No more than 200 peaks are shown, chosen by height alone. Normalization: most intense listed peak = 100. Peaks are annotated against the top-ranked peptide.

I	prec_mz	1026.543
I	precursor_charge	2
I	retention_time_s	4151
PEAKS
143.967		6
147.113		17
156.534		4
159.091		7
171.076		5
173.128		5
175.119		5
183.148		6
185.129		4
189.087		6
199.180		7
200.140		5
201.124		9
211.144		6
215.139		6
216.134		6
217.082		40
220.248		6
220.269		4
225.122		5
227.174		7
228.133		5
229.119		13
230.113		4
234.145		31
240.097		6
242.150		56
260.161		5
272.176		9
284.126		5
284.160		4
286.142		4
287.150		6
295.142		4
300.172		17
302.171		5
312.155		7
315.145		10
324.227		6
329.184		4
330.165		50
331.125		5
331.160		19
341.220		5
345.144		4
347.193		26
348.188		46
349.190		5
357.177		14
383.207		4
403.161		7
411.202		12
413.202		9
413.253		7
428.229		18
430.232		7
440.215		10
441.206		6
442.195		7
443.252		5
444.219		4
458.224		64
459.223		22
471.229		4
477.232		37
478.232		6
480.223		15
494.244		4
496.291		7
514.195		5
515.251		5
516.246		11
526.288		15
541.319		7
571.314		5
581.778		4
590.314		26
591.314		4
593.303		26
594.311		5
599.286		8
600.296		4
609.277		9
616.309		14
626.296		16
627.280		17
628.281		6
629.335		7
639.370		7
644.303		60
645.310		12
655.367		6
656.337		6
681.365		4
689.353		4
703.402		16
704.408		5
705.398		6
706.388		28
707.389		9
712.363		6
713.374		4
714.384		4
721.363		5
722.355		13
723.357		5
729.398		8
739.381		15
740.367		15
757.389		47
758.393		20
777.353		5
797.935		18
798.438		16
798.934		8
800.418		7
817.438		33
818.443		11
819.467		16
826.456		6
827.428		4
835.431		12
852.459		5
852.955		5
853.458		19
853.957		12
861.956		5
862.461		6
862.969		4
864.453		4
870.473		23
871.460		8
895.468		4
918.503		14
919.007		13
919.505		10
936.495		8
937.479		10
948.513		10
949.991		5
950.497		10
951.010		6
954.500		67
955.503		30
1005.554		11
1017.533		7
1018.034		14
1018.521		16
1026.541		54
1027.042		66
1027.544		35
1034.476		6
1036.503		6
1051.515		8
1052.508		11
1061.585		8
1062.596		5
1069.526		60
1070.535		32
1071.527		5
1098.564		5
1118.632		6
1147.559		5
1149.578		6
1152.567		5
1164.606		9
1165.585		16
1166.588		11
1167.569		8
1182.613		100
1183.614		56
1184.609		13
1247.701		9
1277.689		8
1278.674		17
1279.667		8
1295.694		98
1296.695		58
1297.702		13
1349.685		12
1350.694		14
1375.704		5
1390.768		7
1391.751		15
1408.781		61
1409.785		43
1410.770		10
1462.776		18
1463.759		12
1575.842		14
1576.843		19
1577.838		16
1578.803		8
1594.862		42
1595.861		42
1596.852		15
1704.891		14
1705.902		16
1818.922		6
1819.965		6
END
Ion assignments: 147.113 (y1+ +K), 234.145 (y2+ +S), 348.188 (y3+ +N), 477.232 (y4+ +E), 590.314 (y5+ +L), 703.402 (y6+ +L), 817.438 (y7+ +N), 954.500 (y8+ +H), 1069.526 (y9+ +D), 1182.613 (y10+ +L), 1295.694 (y11+ +I), 1408.781 (y12+ +L), 1594.862 (y13+ +W), 797.935 (y13++), 861.956 (y14++ +Q), 918.503 (y15++ +L), 217.082 (b2+ +TD), 330.165 (b3+ +L), 458.224 (b4+ +Q), 644.303 (b5+ +W), 757.389 (b6+ +L), 870.473 (b7+ +I), 1349.685 (b11+), 1462.776 (b12+ +L), 1575.842 (b13+ +L), 1704.891 (b14+ +E), 1818.922 (b15+ +N), 216.134 (y2-H2O+), 331.160 (y3-NH3+), 459.223 (y4-H2O+), 800.418 (y7-NH3+), 936.495 (y8-H2O+), 937.479 (y8-NH3+), 1051.515 (y9-H2O+), 1052.508 (y9-NH3+), 1164.606 (y10-H2O+), 1165.585 (y10-NH3+), 1277.689 (y11-H2O+), 1278.674 (y11-NH3+), 1390.768 (y12-H2O+), 1391.751 (y12-NH3+), 1576.843 (y13-H2O+), 312.155 (b3-H2O+), 440.215 (b4-H2O+), 626.296 (b5-H2O+), 627.280 (b5-NH3+), 739.381 (b6-H2O+), 740.367 (b6-NH3+), 852.459 (b7-H2O+), 189.087 (a2+), 302.171 (a3+), 430.232 (a4+), 616.309 (a5+), 729.398 (a6+), 1017.533 (precursor-H2O++), 1018.034 (precursor-NH3++), 1026.541 (precursor++), 199.180 (internal-LI-CO), 200.140 (internal-NL-CO), 201.124 (internal-DL-CO), 227.174 (internal-LI), 228.133 (internal-NL), 229.119 (internal-DL), 242.150 (internal-LQ), 272.176 (internal-WL-CO), 287.150 (internal-QW-CO), 300.172 (internal-WL), 315.145 (internal-QW), 331.125 (internal-ENS), 341.220 (internal-NLL), 357.177 (internal-DLQ), 413.253 (internal-WLI), 428.229 (internal-LQW), 480.223 (internal-LDHN), 159.091 (Imm-W), 349.190 (y3+ M+1), 478.232 (y4+ M+1), 591.314 (y5+ M+1), 628.281 (b5-NH3+ M+1), 645.310 (b5+ M+1), 704.408 (y6+ M+1), 758.393 (b6+ M+1), 798.438 (y13++ M+1), 798.934 (y13++ M+2), 818.443 (y7+ M+1), 862.461 (y14++ M+1), 862.969 (y14++ M+2), 919.007 (y15++ M+1), 919.505 (y15++ M+2), 955.503 (y8+ M+1), 1027.042 (precursor++ M+1), 1027.544 (precursor++ M+2), 1070.535 (y9+ M+1), 1166.588 (y10-NH3+ M+1), 1183.614 (y10+ M+1), 1184.609 (y10+ M+2), 1279.667 (y11-NH3+ M+1), 1296.695 (y11+ M+1), 1297.702 (y11+ M+2), 1350.694 (b11+ M+1), 1409.785 (y12+ M+1), 1577.838 (y13-H2O+ M+1), 1595.861 (y13+ M+1), 1596.852 (y13+ M+2), 1705.902 (b14+ M+1)
Proposed sequence: TDLQWLILDHNLLENSK
Confidence: firm
Mods: none
Calculated monoisotopic mass: 2051.0688 Da
Bonds covered: 15 of 16
From protein: Lumican (LUM, P51884)
Observed mass: 2051.071 Da

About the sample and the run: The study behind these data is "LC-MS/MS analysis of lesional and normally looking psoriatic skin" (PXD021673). The sample material stems from Homo sapiens. Sample details: material: healthy skin; clinical group: healthy volunteer. Protein digestion was performed with trypsin. MS instrument: Q Exactive | fragmentation: HCD.